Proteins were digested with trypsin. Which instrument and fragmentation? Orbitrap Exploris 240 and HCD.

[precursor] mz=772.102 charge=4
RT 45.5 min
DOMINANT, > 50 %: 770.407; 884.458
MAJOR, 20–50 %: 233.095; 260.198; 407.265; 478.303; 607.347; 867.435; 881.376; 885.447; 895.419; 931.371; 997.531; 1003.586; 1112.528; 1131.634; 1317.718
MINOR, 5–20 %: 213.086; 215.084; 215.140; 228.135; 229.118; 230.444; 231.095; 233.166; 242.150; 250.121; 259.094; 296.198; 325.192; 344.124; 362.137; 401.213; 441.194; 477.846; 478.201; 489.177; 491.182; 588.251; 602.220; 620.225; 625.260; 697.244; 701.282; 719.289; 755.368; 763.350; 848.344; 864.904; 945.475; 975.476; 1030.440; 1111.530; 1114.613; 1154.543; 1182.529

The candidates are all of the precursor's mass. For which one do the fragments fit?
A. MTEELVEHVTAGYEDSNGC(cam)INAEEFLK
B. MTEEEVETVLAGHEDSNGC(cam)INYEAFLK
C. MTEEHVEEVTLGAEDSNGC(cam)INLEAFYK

B, which is MTEEEVETVLAGHEDSNGC(cam)INYEAFLK. b and y ions that find a matching peak: 5 for A, 13 for B and 6 for C.

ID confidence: very strong
Peak assignments:
| m/z | ion |
|---|---|
| 260.198 | y2 |
| 407.265 | y3 |
| 478.303 | y4 |
| 607.347 | y5 |
| 770.407 | y6 |
| 884.458 | y7 |
| 997.531 | y8 |
| 233.095 | b2 |
| 362.137 | b3 |
| 491.182 | b4 |
| 620.225 | b5 |
| 719.289 | b6 |
| 848.344 | b7 |
| 867.435 | y7-17 |
| 215.084 | b2-18 |
| 344.124 | b3-18 |
| 602.220 | b5-18 |
| 701.282 | b6-18 |
| 931.371 | b8-18 |
| 1030.440 | b9-18 |
| 228.135 | internal IN |
| 229.118 | internal EV |
| 242.150 | internal LAG |
| 259.094 | internal EE |